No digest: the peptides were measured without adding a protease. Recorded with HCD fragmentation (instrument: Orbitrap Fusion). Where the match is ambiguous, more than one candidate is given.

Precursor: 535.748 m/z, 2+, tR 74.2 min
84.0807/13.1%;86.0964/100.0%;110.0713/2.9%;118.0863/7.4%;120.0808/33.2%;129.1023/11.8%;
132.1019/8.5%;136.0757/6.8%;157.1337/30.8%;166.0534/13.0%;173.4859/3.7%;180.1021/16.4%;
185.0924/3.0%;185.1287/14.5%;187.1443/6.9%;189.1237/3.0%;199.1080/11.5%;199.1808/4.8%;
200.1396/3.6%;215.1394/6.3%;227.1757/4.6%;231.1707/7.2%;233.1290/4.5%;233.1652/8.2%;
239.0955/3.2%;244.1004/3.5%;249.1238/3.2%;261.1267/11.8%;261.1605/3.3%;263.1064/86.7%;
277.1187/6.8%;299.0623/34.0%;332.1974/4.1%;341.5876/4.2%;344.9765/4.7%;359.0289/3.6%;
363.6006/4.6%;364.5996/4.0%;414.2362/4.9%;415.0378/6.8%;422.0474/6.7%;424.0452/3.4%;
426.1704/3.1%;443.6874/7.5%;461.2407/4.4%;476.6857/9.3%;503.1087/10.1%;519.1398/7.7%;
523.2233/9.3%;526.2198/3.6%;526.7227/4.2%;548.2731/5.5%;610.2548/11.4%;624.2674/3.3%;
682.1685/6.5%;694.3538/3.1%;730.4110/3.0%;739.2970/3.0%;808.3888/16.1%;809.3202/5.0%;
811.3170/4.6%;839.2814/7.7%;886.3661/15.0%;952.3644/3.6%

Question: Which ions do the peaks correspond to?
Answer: 166.0534 -> y1, 263.1064 -> y2, 426.1704 -> y3, 523.2233 -> y4, 610.2548 -> y5, 739.2970 -> y6, 886.3661 -> y7, 185.1287 -> b2, 332.1974 -> b3, 461.2407 -> b4, 548.2731 -> b5, 808.3888 -> b7, 199.1080 -> y2-64, 157.1337 -> a2, 185.0924 -> int. SP, 233.1652 -> int. IF-28, 249.1238 -> int. FE-28, 261.1605 -> int. IF, 277.1187 -> int. FE, 86.0964 -> imm. L/I, 120.0808 -> imm. F, 136.0757 -> imm. Y

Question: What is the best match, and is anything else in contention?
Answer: AIFESPYPM[Oxidation] (firm, 99%)